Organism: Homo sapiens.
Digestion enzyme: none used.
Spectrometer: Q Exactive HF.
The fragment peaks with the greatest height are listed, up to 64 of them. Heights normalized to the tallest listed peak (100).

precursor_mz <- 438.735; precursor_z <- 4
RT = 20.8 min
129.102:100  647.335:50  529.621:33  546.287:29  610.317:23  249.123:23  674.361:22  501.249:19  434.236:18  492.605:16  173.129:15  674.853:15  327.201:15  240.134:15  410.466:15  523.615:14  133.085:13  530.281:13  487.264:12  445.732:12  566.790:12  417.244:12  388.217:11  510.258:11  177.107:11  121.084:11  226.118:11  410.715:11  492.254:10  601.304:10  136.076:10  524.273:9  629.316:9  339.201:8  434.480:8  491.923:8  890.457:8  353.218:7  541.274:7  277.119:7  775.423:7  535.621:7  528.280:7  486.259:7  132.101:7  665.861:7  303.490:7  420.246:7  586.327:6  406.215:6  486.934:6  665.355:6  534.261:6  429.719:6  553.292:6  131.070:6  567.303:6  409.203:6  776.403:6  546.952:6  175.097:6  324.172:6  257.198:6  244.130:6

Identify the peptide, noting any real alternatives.
FEKKSLEDKTEREL, 99%

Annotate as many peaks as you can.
{"132.101": "y1+", "244.130": "internal-DK", "249.123": "a2+", "257.198": "internal-KK", "277.119": "b2+", "324.172": "y5++", "388.217": "y6++", "417.244": "y3+", "434.236": "parent-H2O++++", "434.480": "parent-NH3++++", "445.732": "y7++", "492.605": "y12+++", "501.249": "y8-H2O++", "510.258": "y8++", "528.280": "y4-H2O+", "535.621": "y13+++", "546.287": "y4+", "553.292": "b9++", "566.790": "y9++", "601.304": "y10-H2O++", "610.317": "y10++", "629.316": "y5-H2O+", "647.335": "y5+", "665.355": "y11-H2O++", "665.861": "y11-H2O++ M+1", "674.361": "y11++", "775.423": "y6+", "890.457": "y7+"}

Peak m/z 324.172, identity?
Peak at m/z 324.172, assigned y5++: the last 5 residues (TEREL), charge 2+.

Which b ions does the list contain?
b2 and b9.